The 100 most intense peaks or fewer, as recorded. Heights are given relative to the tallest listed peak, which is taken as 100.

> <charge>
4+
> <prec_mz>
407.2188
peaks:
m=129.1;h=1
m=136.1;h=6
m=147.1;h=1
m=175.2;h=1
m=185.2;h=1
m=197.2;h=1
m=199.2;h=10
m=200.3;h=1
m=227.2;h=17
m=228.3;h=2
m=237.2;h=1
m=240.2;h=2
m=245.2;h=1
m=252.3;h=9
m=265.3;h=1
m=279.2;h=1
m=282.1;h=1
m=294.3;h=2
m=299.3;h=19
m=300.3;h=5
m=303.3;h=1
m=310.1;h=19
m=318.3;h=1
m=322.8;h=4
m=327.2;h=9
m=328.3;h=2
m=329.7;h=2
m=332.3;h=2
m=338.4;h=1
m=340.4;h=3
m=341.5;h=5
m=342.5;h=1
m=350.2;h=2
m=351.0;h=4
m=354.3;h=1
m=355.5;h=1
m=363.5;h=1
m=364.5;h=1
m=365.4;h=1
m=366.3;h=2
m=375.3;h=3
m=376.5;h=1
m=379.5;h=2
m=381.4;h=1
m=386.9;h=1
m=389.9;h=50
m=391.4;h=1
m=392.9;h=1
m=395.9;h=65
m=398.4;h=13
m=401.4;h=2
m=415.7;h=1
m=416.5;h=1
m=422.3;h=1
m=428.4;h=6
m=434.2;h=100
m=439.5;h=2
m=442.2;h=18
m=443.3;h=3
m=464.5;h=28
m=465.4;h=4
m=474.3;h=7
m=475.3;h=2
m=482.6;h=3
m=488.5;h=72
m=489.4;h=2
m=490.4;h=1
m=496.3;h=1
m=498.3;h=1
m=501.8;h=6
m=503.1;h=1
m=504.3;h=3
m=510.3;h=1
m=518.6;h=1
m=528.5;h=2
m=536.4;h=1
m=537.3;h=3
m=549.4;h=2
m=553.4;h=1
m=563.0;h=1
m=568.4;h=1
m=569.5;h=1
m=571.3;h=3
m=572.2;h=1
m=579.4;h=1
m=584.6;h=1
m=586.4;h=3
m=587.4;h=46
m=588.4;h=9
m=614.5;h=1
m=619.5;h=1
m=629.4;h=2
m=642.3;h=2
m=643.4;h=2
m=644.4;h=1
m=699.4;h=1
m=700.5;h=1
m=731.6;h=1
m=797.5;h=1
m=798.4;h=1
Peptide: YYDEKPVIDSLKR
Match confidence: firm, 99%
Modifications: none
Elemental formula: C74H116N18O23
Calculated monoisotopic mass: 1624.8461 Da
Precursor error: +0.0 ppm
Cleavages seen: 7 of 12
Order not shown by the fragments: P6-V7, I8-D9, S10-R13
Peaks accounted for: 252.3 y4++, 366.3 y6++ +ID, 464.5 y8++ +PV, 528.5 y9++ +K, 395.9 y10+++ +E, 434.2 y11+++ +D, 488.5 y12+++ +Y, 327.2 b2 +YY, 442.2 b3 +D, 571.3 b4 +E, 350.2 b5++ +K, 299.3 a2, 389.9 b6-H2O++ or y10-H2O+++, 398.4 y3-H2O or b6++, 443.3 b3 isotope, 572.2 b4 isotope

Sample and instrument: Species listed for the study: Bathymodiolus thermophilus and Bathymodiolus azoricus. Sample details: material: gill tissue. Proteins were subjected to digestion with trypsin. Fragment tolerance: 0.5 m/z.